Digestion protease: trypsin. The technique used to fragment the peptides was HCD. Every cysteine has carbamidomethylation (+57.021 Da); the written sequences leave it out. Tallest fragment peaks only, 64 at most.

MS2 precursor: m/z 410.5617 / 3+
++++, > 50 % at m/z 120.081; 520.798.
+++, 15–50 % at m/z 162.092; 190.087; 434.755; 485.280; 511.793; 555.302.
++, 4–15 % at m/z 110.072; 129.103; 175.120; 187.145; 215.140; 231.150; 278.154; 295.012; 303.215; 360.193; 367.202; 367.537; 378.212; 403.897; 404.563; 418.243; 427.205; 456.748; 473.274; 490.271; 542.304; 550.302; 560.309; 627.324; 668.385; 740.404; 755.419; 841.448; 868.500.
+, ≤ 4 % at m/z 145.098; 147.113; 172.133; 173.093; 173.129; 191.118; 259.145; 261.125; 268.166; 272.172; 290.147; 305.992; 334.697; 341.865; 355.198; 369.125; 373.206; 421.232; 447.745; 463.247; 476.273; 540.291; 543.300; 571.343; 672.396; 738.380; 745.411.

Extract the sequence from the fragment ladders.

The precursor has m/z 410.5617 and charge 3+, which gives a neutral mass of 1228.663 Da.

y fragments, read from the C-terminus, starting with one water and one proton (19.018):
y1 147.113: +128.095 = K
y2 303.215: +156.102 = R
y3 418.243: +115.028 = D
y4 555.302: +137.059 = H
y5 668.385: +113.083 = L/I
y6 755.419: +87.034 = S
y7 868.500: +113.081 = L/I
From the final y ion to the full peptide (MH+): 361.17 = a gap, not read here

b series, read from the N-terminus, beginning at a proton (1.007):
b1 190.087: +189.080 = F with the terminal +42.01
b2 261.125: +71.038 = A

Joining the ladders at b 261.125 and y 868.500: 101.05 = T

(ac)-FATLSLHDRK matches; calculated mass 1228.656 Da. These steps cannot tell L from I.

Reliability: 0.99
Annotated peaks:
- 147.113: y1
- 303.215: y2
- 418.243: y3
- 555.302: y4
- 278.154: y4^2
- 668.385: y5
- 334.697: y5^2
- 755.419: y6
- 378.212: y6^2
- 868.500: y7
- 434.755: y7^2
- 485.280: y8^2
- 520.798: y9^2
- 190.087: b1
- 261.125: b2
- 129.103: y1-H2O
- 476.273: y8-H2O^2
- 511.793: y9-H2O^2
- 162.092: a1
- 145.098: int. AT-CO
- 173.093: int. AT
- 187.145: int. TL-CO
- 215.140: int. TL
- 110.072: immonium H
- 120.081: immonium F